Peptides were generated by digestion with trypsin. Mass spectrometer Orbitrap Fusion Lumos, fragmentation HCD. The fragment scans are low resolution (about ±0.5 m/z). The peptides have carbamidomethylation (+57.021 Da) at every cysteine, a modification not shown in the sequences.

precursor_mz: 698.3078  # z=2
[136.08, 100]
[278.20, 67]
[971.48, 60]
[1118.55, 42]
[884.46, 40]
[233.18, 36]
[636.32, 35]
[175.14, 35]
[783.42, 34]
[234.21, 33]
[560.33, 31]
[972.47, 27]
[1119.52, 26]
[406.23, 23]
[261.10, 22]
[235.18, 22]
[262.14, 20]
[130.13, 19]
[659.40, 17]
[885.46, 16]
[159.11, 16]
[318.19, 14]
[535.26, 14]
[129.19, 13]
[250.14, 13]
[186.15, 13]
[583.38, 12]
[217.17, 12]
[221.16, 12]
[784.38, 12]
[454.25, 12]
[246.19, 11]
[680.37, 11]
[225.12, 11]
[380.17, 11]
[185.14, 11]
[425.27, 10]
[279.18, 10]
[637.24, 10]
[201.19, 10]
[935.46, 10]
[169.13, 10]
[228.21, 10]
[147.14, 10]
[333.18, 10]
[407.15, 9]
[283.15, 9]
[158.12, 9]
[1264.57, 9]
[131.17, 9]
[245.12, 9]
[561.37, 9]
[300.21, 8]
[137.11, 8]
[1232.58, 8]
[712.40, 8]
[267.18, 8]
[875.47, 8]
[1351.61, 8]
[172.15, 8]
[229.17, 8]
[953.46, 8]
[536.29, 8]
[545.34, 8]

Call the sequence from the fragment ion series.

The precursor, m/z 698.3078 with charge state 2+, has neutral mass 1394.601 Da.

From a start of water plus a proton (19.018), the y ions read from the C-terminal end:
y1 175.14: +156.12 = R
y3 406.23: +231.09 = a gap consistent with A + C(+57.02)
y4 535.26: +129.03 = E
y5 636.32: +101.06 = T
y6 783.42: +147.10 = F
y7 884.46: +101.04 = T
y8 971.48: +87.02 = S
y9 1118.55: +147.07 = F
y10 1232.58: +114.03 = N
Taking the last y ion from MH+ leaves 163.03 = Y

In the b series, reading runs from the N-terminus and begins at a proton (1.007):
b2 278.20: +277.19 = a gap consistent with N + Y
b3 425.27: +147.07 = F

Putting the steps together: YNFSTFTE[231.09 Da]R. This is not a full sequence.

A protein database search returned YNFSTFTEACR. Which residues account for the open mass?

The gap of 231.09 is AC[Carbamidomethyl], calculated 231.068.
The peptide's calculated mass is 1394.593 Da.

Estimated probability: 0.98
Peak identities:
* 175.14 = y1
* 406.23 = y3
* 535.26 = y4
* 636.32 = y5
* 783.42 = y6
* 884.46 = y7
* 971.48 = y8
* 1118.55 = y9
* 1232.58 = y10
* 278.20 = b2
* 425.27 = b3
* 158.12 = y1-NH3
* 318.19 = y2-NH3
* 953.46 = y8-H2O
* 261.10 = b2-NH3
* 250.14 = a2
* 637.24 = y5 13C
* 784.38 = y6 13C
* 885.46 = y7 13C
* 1119.52 = y9 13C